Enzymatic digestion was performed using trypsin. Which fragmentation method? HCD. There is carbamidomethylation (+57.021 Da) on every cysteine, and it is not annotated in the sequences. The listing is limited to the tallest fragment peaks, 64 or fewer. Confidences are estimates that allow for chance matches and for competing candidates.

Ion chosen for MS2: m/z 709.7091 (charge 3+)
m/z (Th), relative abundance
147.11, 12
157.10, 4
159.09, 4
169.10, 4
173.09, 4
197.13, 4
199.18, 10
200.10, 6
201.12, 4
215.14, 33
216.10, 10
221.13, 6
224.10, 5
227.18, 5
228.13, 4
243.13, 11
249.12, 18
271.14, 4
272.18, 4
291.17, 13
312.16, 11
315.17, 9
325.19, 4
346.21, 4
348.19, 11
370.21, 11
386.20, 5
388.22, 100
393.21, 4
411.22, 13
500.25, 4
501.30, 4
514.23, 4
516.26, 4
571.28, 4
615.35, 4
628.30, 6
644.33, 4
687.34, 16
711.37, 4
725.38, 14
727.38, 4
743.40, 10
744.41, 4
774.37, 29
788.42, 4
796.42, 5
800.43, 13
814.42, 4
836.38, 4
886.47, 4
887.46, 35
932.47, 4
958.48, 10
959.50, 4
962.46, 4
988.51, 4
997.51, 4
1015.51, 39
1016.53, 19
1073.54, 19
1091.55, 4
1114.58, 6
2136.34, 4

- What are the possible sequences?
  EISVSQVAAQVGASGQNIPSGK (prob. 0.99)

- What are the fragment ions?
  147.11 is y1 +K | 291.17 is y3 +SG | 388.22 is y4 +P | 501.30 is y5 +I | 615.35 is y6 +N | 800.43 is y8 +GQ | 887.46 is y9 +S | 1015.51 is y11 +GA | 1114.58 is y12 +V | 243.13 is b2 +EI | 516.26 is b5 +SVS | 644.33 is b6 +Q | 743.40 is b7 +V | 814.42 is b8 +A | 370.21 is y4-H2O | 997.51 is y11-H2O | 312.16 is b3-H2O | 411.22 is b4-H2O | 725.38 is b7-H2O | 796.42 is b8-H2O | 215.14 is a2 | 157.10 is int(VG) | 200.10 is int(AQ) | 201.12 is int(IS) | 216.10 is int(SQ) | 228.13 is int(QV) | 271.14 is int(AAQ) | 315.17 is int(VSQ) | 325.19 is int(NIP) | 386.20 is int(SQVA)

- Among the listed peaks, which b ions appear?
  b2, b5, b6, b7 and b8.